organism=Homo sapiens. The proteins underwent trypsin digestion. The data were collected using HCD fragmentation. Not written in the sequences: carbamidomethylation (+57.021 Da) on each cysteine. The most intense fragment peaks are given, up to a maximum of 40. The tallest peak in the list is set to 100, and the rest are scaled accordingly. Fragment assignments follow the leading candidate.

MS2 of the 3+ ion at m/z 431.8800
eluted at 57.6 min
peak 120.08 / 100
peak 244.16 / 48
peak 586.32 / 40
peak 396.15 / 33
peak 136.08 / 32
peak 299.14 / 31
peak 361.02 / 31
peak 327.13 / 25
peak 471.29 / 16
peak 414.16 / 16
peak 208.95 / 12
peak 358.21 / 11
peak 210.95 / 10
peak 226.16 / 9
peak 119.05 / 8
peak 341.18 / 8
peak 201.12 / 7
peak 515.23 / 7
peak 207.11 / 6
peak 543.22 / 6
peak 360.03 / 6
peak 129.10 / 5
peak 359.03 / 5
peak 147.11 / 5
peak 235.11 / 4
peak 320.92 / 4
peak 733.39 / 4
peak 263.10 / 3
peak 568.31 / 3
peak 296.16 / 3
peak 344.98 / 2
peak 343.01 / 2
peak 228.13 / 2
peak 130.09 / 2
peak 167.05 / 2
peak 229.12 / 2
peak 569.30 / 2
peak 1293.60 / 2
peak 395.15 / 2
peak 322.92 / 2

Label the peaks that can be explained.
120.08 [Imm-F]; 129.10 [y1-H2O]; 130.09 [y1-NH3]; 136.08 [Imm-Y]; 147.11 [y1]; 201.12 [int. DL-CO]; 207.11 [int. SF-CO]; 226.16 [y2-H2O]; 228.13 [int. LN]; 229.12 [int. DL]; 235.11 [int. SF]; 244.16 [y2]; 263.10 [int. FD]; 299.14 [a2]; 327.13 [b2]; 341.18 [y3-NH3]; 358.21 [y3]; 396.15 [b3-H2O]; 414.16 [b3]; 471.29 [y4]; 543.22 [b4-H2O]; 568.31 [y5-H2O]; 586.32 [y5]; 733.39 [y6]; 1293.60 [precursor]

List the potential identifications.
YYSFFDLNPK
ID confidence: very likely

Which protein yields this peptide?
Fermitin family homolog 1 (FERMT1, Q9BQL6), residues 274 to 283 (shared; other genes: 1).

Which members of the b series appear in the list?
b2 and b3.

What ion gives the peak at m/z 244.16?
What appears at m/z 244.16 is y2, namely the last 2 residues (PK), charge 1+.